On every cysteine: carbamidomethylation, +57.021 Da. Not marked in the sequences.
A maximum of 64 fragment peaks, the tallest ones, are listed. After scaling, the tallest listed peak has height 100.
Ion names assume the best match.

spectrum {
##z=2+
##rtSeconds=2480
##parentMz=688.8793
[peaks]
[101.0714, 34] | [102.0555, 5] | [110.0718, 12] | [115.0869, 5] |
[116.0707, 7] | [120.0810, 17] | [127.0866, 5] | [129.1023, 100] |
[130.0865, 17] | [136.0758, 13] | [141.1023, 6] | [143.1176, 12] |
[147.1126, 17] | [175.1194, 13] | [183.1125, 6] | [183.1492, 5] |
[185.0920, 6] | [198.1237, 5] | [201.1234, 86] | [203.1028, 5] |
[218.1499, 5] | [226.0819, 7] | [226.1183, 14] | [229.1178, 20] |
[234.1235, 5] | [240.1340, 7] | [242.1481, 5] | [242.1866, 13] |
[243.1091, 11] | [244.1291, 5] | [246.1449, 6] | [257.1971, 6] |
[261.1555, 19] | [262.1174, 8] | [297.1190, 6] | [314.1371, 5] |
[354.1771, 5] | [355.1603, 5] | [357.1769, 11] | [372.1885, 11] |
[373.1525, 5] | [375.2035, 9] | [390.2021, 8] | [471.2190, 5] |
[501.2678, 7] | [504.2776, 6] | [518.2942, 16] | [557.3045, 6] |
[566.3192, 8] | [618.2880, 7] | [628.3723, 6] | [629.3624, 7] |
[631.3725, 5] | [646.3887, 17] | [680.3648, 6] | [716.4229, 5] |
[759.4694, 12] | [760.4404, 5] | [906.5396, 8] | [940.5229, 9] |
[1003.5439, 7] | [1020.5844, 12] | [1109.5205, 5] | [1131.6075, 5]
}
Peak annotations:
  147.1126 y1
  261.1555 y2
  390.2021 y3
  518.2942 y4
  646.3887 y5
  759.4694 y6
  906.5396 y7
  1020.5844 y8
  631.3725 y10²⁺
  229.1178 b2
  357.1769 b3
  471.2190 b4
  618.2880 b5
  129.1023 y1-H2O
  130.0865 y1-NH3
  244.1291 y2-NH3
  372.1885 y3-H2O
  501.2678 y4-NH3
  628.3723 y5-H2O
  629.3624 y5-NH3
  1131.6075 y9-NH3
  201.1234 a2
  680.3648 parent-NH3²⁺
  234.1235 internal NF-CO
  242.1481 internal LQ
  242.1866 internal LK
  243.1091 internal QN
  257.1971 internal KK
  262.1174 internal NF
  375.2035 internal NFL
  101.0714 Imm-Q
  102.0555 Imm-E
  120.0810 Imm-F
Candidate peptides:
1) DLQNFLKKENK: 0.99
Formula: C61H101N17O19
Theoretical neutral mass: 1375.7460 Da
Error: -1.4 ppm
Matched intensity: 71%
Cleavages seen: 10 of 10
Protein: Protein S100-A9 (S100A9, P06702)
Position in protein: 44-54
Taxon: Homo sapiens
Precursor neutral mass: 1375.744 Da

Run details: This one is from Homo sapiens. Proteolysis: trypsin. Fragmentation used: HCD.